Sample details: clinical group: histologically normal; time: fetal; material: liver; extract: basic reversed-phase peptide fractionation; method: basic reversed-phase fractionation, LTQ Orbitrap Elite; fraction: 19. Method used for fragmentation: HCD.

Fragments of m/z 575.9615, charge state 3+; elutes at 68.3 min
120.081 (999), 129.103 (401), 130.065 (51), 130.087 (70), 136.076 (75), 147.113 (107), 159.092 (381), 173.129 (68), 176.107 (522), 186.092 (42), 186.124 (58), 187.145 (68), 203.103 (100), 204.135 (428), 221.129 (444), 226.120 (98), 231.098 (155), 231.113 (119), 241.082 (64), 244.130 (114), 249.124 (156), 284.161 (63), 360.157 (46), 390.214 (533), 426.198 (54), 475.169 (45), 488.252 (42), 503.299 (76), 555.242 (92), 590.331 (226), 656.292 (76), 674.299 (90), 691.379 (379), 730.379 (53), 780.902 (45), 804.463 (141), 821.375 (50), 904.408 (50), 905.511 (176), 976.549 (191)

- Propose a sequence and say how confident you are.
  FTEEDKATITSLWGK [99%]

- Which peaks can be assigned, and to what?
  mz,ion
120.081,immonium F
390.214,y3
221.129,a2
204.135,y2
129.103,y1-H2O
159.092,immonium W
691.379,y6
590.331,y5
976.549,y9
905.511,y8
249.124,b2
231.098,int. TE
804.463,y7
231.113,b2-H2O
244.130,int. DK
147.113,y1
203.103,int. TE-CO
503.299,y4
130.087,y1-NH3
186.124,y2-H2O
730.379,y13-H2O++
821.375,b7
904.408,b8-H2O
360.157,b3-H2O
475.169,int. TEED
780.902,y14-H2O++
488.252,int. TSLW

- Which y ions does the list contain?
  y1, y2, y3, y4, y5, y6, y7, y8 and y9.

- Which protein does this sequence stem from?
  Hemoglobin subunit gamma-2 (HBG2, P69892), residues 4 to 18 (shared; other genes: 1).

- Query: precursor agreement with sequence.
  Calc. m/z 575.9613, error +0.3 ppm.